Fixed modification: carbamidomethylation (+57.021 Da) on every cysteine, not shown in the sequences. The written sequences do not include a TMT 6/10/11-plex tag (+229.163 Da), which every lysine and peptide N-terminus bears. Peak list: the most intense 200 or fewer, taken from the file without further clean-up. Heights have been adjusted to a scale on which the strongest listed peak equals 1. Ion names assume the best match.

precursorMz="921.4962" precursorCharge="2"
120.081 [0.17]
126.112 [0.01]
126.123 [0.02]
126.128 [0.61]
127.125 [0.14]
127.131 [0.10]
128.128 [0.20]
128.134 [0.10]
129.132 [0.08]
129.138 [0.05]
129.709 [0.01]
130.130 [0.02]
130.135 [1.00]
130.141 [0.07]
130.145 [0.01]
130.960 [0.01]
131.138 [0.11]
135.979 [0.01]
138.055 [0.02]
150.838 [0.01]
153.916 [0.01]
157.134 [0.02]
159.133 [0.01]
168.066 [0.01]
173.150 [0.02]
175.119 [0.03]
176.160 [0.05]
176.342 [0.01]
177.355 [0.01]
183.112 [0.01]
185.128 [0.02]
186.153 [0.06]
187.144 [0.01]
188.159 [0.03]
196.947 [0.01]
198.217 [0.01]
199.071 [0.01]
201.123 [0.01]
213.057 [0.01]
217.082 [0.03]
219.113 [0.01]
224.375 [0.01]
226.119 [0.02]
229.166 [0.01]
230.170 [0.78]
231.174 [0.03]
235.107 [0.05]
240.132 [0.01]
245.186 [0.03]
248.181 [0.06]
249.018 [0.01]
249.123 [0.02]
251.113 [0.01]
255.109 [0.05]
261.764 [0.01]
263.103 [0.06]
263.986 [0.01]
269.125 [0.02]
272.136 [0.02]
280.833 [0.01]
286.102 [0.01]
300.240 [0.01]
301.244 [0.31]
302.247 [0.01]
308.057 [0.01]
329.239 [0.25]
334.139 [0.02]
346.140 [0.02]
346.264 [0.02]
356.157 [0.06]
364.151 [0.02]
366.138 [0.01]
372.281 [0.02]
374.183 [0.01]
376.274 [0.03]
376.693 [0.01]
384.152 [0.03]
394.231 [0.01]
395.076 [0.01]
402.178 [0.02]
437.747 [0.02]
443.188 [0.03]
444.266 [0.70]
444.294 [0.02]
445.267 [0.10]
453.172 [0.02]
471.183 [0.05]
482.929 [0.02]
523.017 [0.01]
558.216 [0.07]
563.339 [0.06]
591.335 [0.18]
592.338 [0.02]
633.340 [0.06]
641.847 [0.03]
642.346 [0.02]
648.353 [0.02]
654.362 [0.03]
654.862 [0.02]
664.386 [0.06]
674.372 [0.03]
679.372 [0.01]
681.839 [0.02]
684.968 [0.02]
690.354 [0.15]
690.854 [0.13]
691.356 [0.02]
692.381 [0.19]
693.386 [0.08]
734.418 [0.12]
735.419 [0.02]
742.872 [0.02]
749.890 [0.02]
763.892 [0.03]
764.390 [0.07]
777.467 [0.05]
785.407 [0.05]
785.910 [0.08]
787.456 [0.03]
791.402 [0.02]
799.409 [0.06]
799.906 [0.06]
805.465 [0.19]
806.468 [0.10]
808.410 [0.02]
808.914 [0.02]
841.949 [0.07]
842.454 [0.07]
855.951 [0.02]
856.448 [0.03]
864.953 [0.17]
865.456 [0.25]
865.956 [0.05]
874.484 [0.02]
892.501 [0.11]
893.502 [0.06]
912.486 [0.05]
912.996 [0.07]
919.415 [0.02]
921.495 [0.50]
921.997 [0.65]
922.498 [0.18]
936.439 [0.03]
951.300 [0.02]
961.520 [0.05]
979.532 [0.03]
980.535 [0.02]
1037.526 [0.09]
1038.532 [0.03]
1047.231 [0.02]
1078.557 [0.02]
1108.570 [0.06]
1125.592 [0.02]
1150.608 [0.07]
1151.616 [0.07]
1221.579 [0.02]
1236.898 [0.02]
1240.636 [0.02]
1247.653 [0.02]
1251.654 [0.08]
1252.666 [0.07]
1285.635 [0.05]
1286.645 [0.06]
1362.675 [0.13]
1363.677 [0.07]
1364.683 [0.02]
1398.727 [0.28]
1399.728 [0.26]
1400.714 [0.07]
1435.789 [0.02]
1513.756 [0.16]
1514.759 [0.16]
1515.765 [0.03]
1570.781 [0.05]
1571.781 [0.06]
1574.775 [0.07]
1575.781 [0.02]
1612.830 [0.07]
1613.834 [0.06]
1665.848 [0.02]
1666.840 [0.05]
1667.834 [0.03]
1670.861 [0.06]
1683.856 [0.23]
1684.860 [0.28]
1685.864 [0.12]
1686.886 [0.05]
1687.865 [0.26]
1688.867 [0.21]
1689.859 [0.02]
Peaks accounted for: 130.135 (reporter ion); 230.170 (cleaved tag); 444.266 (b_2); 921.997 (parent^2+i); 126.128 (reporter ion); 921.495 (parent^2); 301.244 (a_1); 1398.727 (y_12); 1399.728 (y_12+i); 329.239 (b_1); 128.128 (reporter ion); 805.465 (b_5); 692.381 (b_4); 591.335 (b_3); 922.498 (parent^2+2i); 120.081 (imm(F)); 1513.756 (y_13); 1514.759 (y_13+i); 690.354 (b_10^2); 127.125 (reporter ion); 690.854 (b_10^2+i); 1362.675 (b_10-NH3); 734.418 (y_6); 892.501 (b_6); 131.138 (reporter ion); 445.267 (b_2+i); 806.468 (b_5+i); 127.131 (reporter ion); 128.134 (reporter ion); 1037.526 (y_9); 693.386 (b_4+i); 1251.654 (y_11); 129.132 (reporter ion); 1252.666 (y_11+i); 130.141 (reporter ion); 1363.677 (b_10-NH3+i); 912.996 (parent-H2O^2+i); 1151.616 (y_10+i); 1150.608 (y_10); 563.339 (a_3); 893.502 (b_6+i); 1108.570 (b_8); 263.103 (int(DF)); 664.386 (a_4); 799.906 (b_12^2+i); 799.409 (b_12^2); 129.138 (reporter ion); 961.520 (b_7-H2O); 777.467 (a_5); 235.107 (int(DF-CO)); 912.486 (parent-H2O^2); 674.372 (b_4-H2O); 763.892 (b_11^2); 1038.532 (y_9+i); 979.532 (b_7); 1515.765 (y_13+2i); 787.456 (b_5-H2O); 231.174 (cleaved tag+i); 856.448 (b_13^2+i); 217.082 (int(SE)); 245.186 (y_2); 185.128 (int(AL)); 855.951 (b_13^2); 874.484 (b_6-H2O); 1364.683 (b_10-NH3+2i); 364.151 (int(DFT)); 157.134 (int(AL-CO)); 346.140 (int(DFT-H2O)); 334.139 (int(DFA)); 1247.653 (b_9-NH3); 980.535 (b_7+i); 126.123 (reporter ion); 681.839 (b_10-NH3^2); 735.419 (y_6+i); 249.123 (int(FT)); 130.130 (reporter ion); 272.136 (int(RD)); 592.338 (b_3+i); 691.356 (b_10^2+2i); 219.113 (int(FA)); 302.247 (a_1+i); 183.112 (int(LS-H2O)); 199.071 (int(SE-H2O)); 130.145 (reporter ion); 201.123 (int(LS))
Best match: VDFTLSSERDFALL
Estimated confidence: 0.99
PTMs: only the fixed ones
Theoretical neutral mass: 1840.9774 Da
Matched intensity: 71%
Bonds covered: 12 of 13
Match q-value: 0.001
Cleavage: one end was not made by the enzyme
Order taken from the database: R9-D10

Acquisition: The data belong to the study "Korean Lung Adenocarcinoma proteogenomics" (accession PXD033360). The sample was obtained from Homo sapiens. Experimental condition: material: lung tissue; clinical group: never-smoker lung adenocarcinoma without EGFR or ALK alteration; extract: tryptic peptides, high-pH reversed-phase fraction, global proteome; fraction: 19. Enzyme used for proteolysis: trypsin. Measured on Q Exactive (HCD).